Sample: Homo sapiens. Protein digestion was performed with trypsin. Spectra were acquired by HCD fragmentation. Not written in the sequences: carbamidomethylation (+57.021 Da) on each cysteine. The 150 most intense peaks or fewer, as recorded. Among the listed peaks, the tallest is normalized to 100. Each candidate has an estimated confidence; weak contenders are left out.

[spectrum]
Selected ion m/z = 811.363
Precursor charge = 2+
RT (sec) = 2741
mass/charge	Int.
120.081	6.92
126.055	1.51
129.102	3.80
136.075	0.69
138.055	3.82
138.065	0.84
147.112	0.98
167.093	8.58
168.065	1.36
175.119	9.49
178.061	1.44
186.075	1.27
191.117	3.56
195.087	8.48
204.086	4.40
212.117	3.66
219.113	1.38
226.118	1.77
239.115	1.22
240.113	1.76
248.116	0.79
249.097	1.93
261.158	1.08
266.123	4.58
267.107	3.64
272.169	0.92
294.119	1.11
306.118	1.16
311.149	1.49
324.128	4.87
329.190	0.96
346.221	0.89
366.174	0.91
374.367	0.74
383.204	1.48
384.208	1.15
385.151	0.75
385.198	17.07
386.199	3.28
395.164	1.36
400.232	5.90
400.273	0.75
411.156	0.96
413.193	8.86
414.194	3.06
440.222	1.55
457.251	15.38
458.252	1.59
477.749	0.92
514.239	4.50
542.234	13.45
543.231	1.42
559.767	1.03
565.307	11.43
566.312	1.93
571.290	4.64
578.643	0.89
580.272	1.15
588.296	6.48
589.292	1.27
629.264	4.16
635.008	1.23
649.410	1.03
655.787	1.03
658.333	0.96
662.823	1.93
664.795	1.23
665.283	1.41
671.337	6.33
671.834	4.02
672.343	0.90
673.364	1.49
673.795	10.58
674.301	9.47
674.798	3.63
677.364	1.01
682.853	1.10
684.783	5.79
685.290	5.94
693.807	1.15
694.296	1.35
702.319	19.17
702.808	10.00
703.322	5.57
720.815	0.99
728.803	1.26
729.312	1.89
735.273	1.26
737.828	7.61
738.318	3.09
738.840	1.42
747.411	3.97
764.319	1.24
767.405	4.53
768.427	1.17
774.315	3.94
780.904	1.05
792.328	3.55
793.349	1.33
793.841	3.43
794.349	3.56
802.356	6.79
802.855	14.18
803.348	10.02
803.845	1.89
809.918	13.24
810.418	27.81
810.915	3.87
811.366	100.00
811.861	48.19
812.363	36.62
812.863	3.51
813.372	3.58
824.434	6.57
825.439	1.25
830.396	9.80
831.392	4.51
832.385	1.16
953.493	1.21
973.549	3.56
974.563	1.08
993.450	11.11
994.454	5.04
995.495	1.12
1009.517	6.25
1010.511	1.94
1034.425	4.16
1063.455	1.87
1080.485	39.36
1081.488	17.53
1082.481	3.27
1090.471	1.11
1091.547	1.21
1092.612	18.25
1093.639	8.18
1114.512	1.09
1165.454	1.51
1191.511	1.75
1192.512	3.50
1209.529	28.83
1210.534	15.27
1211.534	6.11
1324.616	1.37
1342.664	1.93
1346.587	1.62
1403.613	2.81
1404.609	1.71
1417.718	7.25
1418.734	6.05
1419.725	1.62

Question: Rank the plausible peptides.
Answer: FAGHESYQNMGPQR, probability 0.99

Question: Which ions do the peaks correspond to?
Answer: Imm-F at 120.081 | Imm-Y at 136.075 | int GH-CO at 167.093 | y1 at 175.119 | a2 at 191.117 | int GH at 195.087 | b2 at 219.113 | int PQ at 226.118 | int HE-CO at 239.115 | int HE-H2O at 249.097 | int AGH at 266.123 | int HE at 267.107 | int GHE-H2O at 306.118 | int GHE at 324.128 | y3-NH3 at 383.204 | a4 at 385.198 | a4 isotope at 386.199 | int AGHE at 395.164 | y3 at 400.232 | b4 at 413.193 | b4 isotope at 414.194 | y4-NH3 at 440.222 | y4 at 457.251 | y4 isotope at 458.252 | a5 at 514.239 | b5 at 542.234 | y5 at 588.296 | b6 at 629.264 | y11-H2O++ at 664.795 | y11-NH3++ at 665.283 | y11++ at 673.795 | y11++ isotope at 674.301 | y11++ 2nd isotope at 674.798 | y12++ at 702.319 | y13-NH3++ at 729.312 | y13++ at 737.828 | b7-H2O at 774.315 | b7 at 792.328 | parent-H2O++ at 802.356 | parent-NH3++ at 802.855 | parent++ at 811.366 | parent++ isotope at 811.861 | parent++ 2nd isotope at 812.363 | parent++ 3rd isotope at 812.863 | y7 at 830.396 | y7 isotope at 831.392 | y8 at 993.450 | y8 isotope at 994.454 | b9 at 1034.425 | y9-NH3 at 1063.455 | y9 at 1080.485 | y9 isotope at 1081.488 | y10-H2O at 1191.511 | y10-NH3 at 1192.512 | y10 at 1209.529 | y10 isotope at 1210.534 | y10 2nd isotope at 1211.534 | y11 at 1346.587 | y12 at 1403.613 | y12 isotope at 1404.609

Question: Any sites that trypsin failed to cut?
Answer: Missed cleavages: none.

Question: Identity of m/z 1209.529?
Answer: You are looking at y10 at m/z 1209.529, which corresponds to the last 10 residues (ESYQNMGPQR), charge 1+.

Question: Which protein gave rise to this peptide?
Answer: Zinc finger protein 638 (ZNF638, Q14966), residues 55 to 68.